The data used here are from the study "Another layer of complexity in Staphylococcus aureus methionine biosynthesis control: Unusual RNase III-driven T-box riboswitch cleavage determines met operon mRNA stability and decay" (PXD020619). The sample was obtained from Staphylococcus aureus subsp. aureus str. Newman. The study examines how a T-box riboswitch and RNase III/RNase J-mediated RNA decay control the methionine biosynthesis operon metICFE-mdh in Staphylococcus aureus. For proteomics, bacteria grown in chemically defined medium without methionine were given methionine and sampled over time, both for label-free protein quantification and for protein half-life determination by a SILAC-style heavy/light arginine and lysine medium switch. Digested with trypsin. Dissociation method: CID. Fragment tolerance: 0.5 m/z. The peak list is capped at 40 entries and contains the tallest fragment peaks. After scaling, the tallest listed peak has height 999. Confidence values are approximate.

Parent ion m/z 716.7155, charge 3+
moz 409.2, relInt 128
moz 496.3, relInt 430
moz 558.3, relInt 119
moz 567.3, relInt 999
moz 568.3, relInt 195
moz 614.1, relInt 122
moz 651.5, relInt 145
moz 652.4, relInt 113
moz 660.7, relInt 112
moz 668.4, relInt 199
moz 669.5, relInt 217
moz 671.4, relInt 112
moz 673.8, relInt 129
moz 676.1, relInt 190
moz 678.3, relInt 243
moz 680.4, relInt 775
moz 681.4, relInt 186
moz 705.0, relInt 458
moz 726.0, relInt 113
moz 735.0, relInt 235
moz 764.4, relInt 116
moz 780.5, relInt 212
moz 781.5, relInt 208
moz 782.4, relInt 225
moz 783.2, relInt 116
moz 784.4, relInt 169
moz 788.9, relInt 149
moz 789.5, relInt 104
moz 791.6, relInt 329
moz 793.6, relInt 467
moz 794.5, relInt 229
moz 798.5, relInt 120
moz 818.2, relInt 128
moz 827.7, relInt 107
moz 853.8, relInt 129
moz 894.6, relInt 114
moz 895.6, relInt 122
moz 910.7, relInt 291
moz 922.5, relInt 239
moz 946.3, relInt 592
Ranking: {"EKANELLKDNAELIASFSR": "99%"}
Modifications: none; Chemical formula: C93H154N26O32; Explained intensity: 72%; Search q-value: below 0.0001; Source protein: Fructose-bisphosphate aldolase class 1 (fda, A6QK93); Taxon: Staphylococcus aureus; Order taken from the database: E1-K2, K8-A11, F17-R19
Interpreted peaks: 567.3: y5; 680.4: y6; 946.3: y17(2+); 793.6: y7; 496.3: y4; 791.6: b14(2+); 910.7: y16(2+); 678.3: b12(2+); 922.5: y8; 735.0: b13(2+); 794.5: y7+i; 782.4: b14-18(2+); 669.5: b12-18(2+); 668.4: b6-17; 568.3: y5+i; 676.1: y12(2+); 681.4: y6+i; 788.9: y14(2+); 853.8: y15(2+); 409.2: y3; 614.1: b11(2+); 798.5: b7; 726.0: b13-18(2+)